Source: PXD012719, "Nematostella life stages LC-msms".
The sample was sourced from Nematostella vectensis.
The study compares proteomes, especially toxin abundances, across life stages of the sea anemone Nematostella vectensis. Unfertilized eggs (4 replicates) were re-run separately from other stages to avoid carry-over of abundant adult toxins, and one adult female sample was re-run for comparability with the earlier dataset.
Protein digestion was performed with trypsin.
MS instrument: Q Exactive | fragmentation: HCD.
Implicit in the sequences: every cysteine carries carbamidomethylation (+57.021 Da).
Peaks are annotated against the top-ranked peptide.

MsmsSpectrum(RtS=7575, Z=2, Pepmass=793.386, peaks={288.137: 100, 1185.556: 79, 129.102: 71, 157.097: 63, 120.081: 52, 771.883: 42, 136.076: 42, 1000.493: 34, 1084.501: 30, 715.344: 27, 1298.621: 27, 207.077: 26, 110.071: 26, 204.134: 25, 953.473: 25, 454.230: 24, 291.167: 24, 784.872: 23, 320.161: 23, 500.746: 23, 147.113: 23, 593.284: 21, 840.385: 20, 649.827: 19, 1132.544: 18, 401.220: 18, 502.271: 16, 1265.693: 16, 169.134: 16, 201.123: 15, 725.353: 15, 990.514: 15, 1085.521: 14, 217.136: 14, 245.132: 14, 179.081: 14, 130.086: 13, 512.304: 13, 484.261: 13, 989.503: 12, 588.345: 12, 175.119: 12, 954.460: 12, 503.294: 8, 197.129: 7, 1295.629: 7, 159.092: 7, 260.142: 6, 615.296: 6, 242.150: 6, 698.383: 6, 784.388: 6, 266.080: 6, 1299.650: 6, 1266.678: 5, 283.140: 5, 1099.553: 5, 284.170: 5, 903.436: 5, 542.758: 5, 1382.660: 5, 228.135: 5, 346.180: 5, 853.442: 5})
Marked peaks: 129.10 = a1 | 130.09 = y1-NH3 | 136.08 = imm(Y) | 147.11 = y1 | 157.10 = b1 | 204.13 = y2 | 217.14 = int. MI-CO | 245.13 = int. MI | 260.14 = a2 | 288.14 = b2 | 291.17 = y3 | 346.18 = int. MIT | 401.22 = b3 | 454.23 = y4 | 484.26 = b4-H2O | 500.75 = b8-NH3++ | 502.27 = b4 | 542.76 = y9++ | 593.28 = y10++ | 615.30 = b5-H2O | 649.83 = y11++ | 715.34 = y12++ | 725.35 = y6 | 784.39 = p-H2O++ | 784.87 = p-NH3++ | 840.39 = y7 | 953.47 = y8 | 1000.49 = b8-NH3 | 1084.50 = y9 | 1132.54 = b9 | 1185.56 = y10 | 1295.63 = b10 | 1382.66 = b11
Peptide: [Carbamyl]-LMITMLDRDYSGK
Match confidence: probable, 90%
Formula: C67H112N18O22S2 | Calculated monoisotopic mass: 1584.7640 Da | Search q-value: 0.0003 | Source protein: EF-hand domain-containing protein (NEMVEDRAFT_v1g81972, A7RI54) | Position in protein: 46-58